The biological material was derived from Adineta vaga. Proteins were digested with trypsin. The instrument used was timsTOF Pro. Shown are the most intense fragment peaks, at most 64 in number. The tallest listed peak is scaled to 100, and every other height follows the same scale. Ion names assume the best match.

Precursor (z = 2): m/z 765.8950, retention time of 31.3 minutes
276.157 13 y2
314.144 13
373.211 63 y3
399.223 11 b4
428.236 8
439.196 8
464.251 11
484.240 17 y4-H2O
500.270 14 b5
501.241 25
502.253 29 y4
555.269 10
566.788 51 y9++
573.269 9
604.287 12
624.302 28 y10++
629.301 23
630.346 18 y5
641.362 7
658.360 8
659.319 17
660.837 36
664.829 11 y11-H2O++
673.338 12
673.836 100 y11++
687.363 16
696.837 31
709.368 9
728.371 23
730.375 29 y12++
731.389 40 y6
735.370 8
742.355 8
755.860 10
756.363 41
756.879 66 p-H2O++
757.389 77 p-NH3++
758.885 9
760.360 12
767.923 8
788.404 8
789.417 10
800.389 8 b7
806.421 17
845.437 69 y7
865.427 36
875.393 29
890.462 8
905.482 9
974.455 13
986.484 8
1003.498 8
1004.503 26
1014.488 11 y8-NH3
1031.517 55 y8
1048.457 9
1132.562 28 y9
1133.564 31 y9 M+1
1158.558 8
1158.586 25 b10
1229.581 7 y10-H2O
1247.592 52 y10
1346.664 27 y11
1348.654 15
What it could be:
- AIVDTWNTKEPEK, very high
Modifications: none
Monoisotopic mass: 1529.7726 Da
Explained intensity: 61%
Bonds covered: 11 of 12
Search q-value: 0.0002
Measured neutral mass: 1529.775 Da